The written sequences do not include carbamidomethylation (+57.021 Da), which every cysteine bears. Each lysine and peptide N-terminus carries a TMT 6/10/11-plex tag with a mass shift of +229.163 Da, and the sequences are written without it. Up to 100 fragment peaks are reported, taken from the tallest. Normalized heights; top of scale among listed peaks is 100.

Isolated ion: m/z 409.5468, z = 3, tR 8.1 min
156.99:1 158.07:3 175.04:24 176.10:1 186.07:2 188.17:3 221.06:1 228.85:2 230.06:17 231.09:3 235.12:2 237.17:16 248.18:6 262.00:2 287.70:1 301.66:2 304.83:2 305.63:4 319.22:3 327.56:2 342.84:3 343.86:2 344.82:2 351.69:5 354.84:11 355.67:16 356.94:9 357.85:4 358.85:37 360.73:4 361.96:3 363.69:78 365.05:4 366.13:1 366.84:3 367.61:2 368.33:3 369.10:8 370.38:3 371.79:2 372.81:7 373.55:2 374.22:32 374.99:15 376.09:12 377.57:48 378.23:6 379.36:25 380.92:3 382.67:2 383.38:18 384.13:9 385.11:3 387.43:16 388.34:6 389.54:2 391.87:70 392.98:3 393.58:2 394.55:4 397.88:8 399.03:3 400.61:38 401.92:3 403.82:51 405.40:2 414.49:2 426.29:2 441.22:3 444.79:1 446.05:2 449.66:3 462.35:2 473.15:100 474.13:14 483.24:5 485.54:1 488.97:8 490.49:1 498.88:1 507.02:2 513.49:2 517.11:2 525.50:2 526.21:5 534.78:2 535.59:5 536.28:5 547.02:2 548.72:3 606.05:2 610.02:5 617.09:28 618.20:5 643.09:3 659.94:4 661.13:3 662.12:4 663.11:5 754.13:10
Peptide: VCQHPNSR (confidence 99%)
Modifications: only the fixed ones | Formula: C47[13C]4H84N17[15N]O15S | Calculated mass: 1225.6189 Da | Matched intensity: 33% | Bonds covered: 6 of 7 | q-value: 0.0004 | Protein match: Protein MON2 homolog (Mon2, Q80TL7) | Organism: Mus musculus | Measured neutral mass: 1225.619 Da
Annotated peaks: 175.04 y1, 262.00 y2, 376.09 y3, 473.15 y4, 237.17 y4++, 305.63 y5++, 449.66 y7++, 617.09 b3, 377.57 b4++, 403.82 parent-H2O+++, 474.13 y4 M+1, 618.20 b3 M+1

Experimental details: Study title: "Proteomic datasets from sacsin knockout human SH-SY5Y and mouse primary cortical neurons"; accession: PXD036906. Sample species: Mus musculus. The digest was prepared with trypsin. Precursor fragmentation: CID. The fragment scans are low resolution (about ±0.5 m/z).